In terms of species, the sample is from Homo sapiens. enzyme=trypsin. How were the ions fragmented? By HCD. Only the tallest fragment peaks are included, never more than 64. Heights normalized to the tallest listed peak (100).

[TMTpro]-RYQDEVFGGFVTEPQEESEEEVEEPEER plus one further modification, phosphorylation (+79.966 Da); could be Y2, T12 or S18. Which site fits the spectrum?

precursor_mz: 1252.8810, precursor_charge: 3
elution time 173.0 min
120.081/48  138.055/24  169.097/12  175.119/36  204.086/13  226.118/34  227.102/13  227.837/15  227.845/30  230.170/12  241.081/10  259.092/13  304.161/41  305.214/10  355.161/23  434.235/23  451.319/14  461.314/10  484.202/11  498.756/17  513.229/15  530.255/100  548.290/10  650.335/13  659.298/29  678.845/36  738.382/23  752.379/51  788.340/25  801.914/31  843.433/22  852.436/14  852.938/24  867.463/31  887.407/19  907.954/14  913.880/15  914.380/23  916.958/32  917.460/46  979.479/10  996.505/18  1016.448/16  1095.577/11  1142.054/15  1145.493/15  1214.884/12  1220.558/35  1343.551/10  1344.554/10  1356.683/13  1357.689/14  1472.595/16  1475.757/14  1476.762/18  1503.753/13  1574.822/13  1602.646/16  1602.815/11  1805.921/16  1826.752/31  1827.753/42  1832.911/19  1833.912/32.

Compatible with b12^2+ at 852.436, b13^2+ at 916.958 and b13 at 1832.911: S18. Not compatible: T12. What is seen for b9^2+ at 678.845, b10^2+ at 752.379 and b13^2+ at 916.958 fits S18 and does not fit Y2. Site = S18; peptide = [TMTpro]-RYQDEVFGGFVTEPQEES[Phospho]EEEVEEPEER.

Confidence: confident, 99%
Fragment matches: Imm-F (120.081) | y1 (175.119) | int(PQ) (226.118) | int(EP) (227.102) | int(EE-18) (241.081) | int(EE) (259.092) | y2 (304.161) | cleaved tag (305.214) | int(EPQ) (355.161) | b4^2+ (434.235) | b1 (461.314) | int(EPQE) (484.202) | b5^2+ (498.756) | y4-17 (513.229) | y4 (530.255) | b6^2+ (548.290) | b8^2+ (650.335) | y5 (659.298) | b9^2+ (678.845) | b10^2+ (752.379) | y6 (788.340) | b11^2+ (801.914) | b12-18^2+ (843.433) | b12^2+ (852.436) | b12^2+ 13C (852.938) | b4 (867.463) | y7 (887.407) | b13-18^2+ (907.954) | y15-98^2+ (913.880) | y15-98^2+ 13C (914.380) | b13^2+ (916.958) | b13^2+ 13C (917.460) | b5-17 (979.479) | b5 (996.505) | y8 (1016.448) | b6 (1095.577) | y9 (1145.493) | y11-98 (1343.551) | y11-98 13C (1344.554) | b9 (1356.683) | b9 13C (1357.689) | y12-98 (1472.595) | a10 (1475.757) | a10 13C (1476.762) | b10 (1503.753) | a11 (1574.822) | b11 (1602.815) | y15-98 (1826.752) | y15-98 13C (1827.753) | b13 (1832.911) | b13 13C (1833.912)